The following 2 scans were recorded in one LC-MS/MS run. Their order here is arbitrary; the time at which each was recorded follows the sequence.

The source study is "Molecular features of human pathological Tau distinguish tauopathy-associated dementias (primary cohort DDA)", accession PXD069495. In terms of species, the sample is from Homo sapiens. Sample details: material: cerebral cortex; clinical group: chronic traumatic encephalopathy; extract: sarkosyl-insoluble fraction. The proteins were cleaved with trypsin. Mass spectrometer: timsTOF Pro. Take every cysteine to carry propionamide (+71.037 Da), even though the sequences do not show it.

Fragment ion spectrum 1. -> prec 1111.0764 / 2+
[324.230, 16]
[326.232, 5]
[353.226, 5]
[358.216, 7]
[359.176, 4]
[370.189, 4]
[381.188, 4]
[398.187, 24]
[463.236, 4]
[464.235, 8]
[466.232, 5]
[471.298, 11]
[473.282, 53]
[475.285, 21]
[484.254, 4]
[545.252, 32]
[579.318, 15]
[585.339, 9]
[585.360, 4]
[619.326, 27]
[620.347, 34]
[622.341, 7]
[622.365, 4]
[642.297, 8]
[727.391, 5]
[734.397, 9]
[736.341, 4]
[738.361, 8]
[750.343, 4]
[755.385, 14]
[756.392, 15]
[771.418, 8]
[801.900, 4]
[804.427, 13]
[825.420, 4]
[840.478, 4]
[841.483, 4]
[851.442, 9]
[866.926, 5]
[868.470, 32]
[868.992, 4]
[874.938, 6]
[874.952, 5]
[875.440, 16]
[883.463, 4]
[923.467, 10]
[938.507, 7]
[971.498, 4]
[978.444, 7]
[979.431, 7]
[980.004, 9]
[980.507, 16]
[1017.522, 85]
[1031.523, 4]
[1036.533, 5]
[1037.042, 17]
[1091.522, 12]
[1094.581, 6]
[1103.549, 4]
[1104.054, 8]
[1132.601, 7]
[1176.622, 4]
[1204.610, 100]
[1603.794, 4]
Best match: HEPVGVCGQIIPWNFPLLM
P(correct): 99%
Other candidates: n/a
Interpreted peaks:
  324.230 IIP internal
  358.216 y3-H2O
  398.187 PWN internal
  463.236 b4
  471.298 FPLL internal
  473.282 y4
  545.252 PWNF internal
  619.326 b6
  620.347 y5
  734.397 y6
  755.385 PWNFPL internal
  874.938 b15++
  923.467 b16++
  971.498 b17-NH3++
  978.444 b9
  980.004 b17++
  980.507 b17++ isotope
  1017.522 y8
  1036.533 b18++
  1091.522 b10
  1176.622 a11
  1204.610 b11
Elution time: 102.9 minutes

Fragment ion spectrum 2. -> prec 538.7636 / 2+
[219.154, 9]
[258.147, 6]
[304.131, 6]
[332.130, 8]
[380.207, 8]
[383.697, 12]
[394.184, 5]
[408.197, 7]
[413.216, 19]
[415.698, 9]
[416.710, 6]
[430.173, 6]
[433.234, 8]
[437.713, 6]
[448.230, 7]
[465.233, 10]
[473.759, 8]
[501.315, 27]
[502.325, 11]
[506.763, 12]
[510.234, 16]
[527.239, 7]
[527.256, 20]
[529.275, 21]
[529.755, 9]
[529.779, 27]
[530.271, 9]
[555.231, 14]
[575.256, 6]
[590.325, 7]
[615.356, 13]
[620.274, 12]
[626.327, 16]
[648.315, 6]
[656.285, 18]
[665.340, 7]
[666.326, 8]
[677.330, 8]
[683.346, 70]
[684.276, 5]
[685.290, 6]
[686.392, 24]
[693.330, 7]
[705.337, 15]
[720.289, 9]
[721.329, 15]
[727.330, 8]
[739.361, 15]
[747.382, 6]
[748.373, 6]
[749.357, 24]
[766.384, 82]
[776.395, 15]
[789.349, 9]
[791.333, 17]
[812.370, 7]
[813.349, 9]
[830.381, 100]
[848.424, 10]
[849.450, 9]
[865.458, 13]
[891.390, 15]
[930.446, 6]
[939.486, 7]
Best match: FVM(+15.99)GVNHEK
P(correct): 99%
Other candidates: n/a
Interpreted peaks:
  258.147 y2-H2O
  304.131 VM(+15.99)G internal
  383.697 y7-CH4SO++
  394.184 b3
  413.216 y3
  415.698 y7++
  433.234 y8-CH4SO++
  465.233 y8++
  506.763 p-CH4SO++
  510.234 y4-NH3
  527.256 y4
  529.755 p-H2O++
  626.327 y5
  665.340 y6-H2O
  666.326 y6-NH3
  683.346 y6
  766.384 y7-CH4SO
  812.370 y7-H2O
  813.349 y7-NH3
  830.381 y7
  865.458 y8-CH4SO
Elution time: 1.4 minutes